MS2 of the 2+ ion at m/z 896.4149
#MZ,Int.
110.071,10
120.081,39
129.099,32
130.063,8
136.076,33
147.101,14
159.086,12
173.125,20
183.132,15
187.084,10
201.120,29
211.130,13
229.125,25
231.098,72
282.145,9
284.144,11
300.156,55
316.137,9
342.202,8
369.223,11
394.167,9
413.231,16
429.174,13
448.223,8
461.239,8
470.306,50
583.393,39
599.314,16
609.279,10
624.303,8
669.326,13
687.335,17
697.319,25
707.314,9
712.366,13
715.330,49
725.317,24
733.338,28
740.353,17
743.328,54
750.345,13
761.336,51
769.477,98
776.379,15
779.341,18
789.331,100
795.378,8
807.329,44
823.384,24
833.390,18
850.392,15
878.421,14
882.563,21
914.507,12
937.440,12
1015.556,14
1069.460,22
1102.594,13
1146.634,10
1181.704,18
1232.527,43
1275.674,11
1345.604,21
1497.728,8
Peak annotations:
F immonium	120.081
Y immonium	136.076
a2	201.120
b3-H2O	282.145
b3	300.156
y5	609.279
y7	823.384
y9	1069.460
y10	1232.527
y11	1345.604
Best match: EVAFLYDMVDEEGFK [probable, 90%]
PTMs: none
Elemental formula: C82H118N16O27S
Calculated monoisotopic mass: 1790.8073 Da
Precursor error: +4.4 ppm
Matched intensity: 19%
Backbone bonds with an ion: 6 of 14
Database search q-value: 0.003
Stretches of unproven order: E1-A3, D7-M8, V9-D10, E11-K15

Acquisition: The digesting enzyme was trypsin.